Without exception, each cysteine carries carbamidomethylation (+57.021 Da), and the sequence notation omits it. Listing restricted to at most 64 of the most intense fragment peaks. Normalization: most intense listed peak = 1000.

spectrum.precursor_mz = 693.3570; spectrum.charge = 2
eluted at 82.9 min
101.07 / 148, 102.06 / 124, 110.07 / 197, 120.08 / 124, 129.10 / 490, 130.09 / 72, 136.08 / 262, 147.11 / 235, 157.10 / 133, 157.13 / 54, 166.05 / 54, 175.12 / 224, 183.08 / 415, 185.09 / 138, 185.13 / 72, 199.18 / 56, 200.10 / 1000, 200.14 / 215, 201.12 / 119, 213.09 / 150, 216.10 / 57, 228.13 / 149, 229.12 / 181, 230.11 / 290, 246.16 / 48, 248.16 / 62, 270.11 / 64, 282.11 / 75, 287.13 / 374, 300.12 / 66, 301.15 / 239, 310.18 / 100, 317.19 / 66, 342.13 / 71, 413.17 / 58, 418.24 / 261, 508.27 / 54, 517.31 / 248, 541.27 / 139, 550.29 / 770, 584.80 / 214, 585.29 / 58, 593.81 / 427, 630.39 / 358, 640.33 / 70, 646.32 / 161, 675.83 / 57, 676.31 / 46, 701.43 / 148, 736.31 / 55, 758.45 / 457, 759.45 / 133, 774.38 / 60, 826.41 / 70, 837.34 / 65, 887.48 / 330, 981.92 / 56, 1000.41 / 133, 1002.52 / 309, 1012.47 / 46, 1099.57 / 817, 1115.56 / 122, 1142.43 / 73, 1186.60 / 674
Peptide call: AQSPDEGALVTAAR (99%)
Calculated monoisotopic mass: 1384.6947 Da
Explained intensity: 65%
Protein's organism: Homo sapiens
Measured neutral mass: 1384.699 Da
Order not fixed by the main ion series: A1-Q2, D5-E6
Interpreted peaks: immonium Q (101.07), immonium E (102.06), int. SP-CO (157.10), int. AL-CO (157.13), y1 (175.12), b2-NH3 (183.08), int. SP (185.09), int. AL (185.13), b2 (200.10), int. VT (201.12), int. PD (213.09), int. QS (216.10), y2 (246.16), b3-NH3 (270.11), int. SPD-H2O (282.11), b3 (287.13), int. SPD (300.12), y3 (317.19), int. PDE (342.13), y4 (418.24), y5 (517.31), y11^2+ (550.29), y12-H2O^2+ (584.80), y12-NH3^2+ (585.29), y12^2+ (593.81), y6 (630.39), y7 (701.43), y8 (758.45), y10 (1002.52), y11 (1099.57), y12 (1186.60)

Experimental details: Organism(s): Homo sapiens. Protein cleavage by trypsin. Fragmentation = HCD.